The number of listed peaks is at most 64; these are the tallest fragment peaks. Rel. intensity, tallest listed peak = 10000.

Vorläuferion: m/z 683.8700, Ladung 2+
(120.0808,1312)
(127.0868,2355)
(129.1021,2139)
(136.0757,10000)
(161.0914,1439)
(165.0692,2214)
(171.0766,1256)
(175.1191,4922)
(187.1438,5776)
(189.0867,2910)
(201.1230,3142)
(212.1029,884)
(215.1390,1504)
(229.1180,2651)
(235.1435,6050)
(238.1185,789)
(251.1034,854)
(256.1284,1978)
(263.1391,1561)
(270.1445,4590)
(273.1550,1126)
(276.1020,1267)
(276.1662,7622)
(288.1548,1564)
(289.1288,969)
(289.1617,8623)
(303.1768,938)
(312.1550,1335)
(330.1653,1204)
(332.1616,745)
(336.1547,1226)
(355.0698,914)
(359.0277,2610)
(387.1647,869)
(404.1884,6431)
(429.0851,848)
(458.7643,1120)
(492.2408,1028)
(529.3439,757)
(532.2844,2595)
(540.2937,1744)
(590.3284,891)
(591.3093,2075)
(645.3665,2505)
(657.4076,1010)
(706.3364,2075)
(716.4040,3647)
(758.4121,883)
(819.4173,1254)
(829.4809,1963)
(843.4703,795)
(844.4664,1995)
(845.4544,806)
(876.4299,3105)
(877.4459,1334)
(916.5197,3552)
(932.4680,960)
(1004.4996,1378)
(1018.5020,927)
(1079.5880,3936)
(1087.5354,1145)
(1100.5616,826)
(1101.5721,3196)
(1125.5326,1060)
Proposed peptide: TSVYSLALKN(deam)GGR
Confidence in the match: very strong, 99%
Modifications: deamidation on N10
Calculated monoisotopic mass: 1365.7252 Da
Mass error: +0.2 ppm
Explained intensity: 52%
Bond coverage: 10 of 12
Taxon: Salpingoeca rosetta
Order not fixed by the main ion series: T1-S2
Peak assignments:
- imm. Y, 136.0757
- a2, 161.0914
- b2-H2O, 171.0766
- y1, 175.1191
- b2, 189.0867
- internal-SL, 201.1230
- internal-VY-CO, 235.1435
- internal-YS, 251.1034
- internal-VY, 263.1391
- b3-H2O, 270.1445
- b3, 288.1548
- y3, 289.1617
- y4-NH3, 387.1647
- y4, 404.1884
- y9++, 458.7643
- y5, 532.2844
- y10++, 540.2937
- y6, 645.3665
- y7, 716.4040
- y8, 829.4809
- y9, 916.5197
- y10, 1079.5880

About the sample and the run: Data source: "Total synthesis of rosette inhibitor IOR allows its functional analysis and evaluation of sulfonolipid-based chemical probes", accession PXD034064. Digested with trypsin.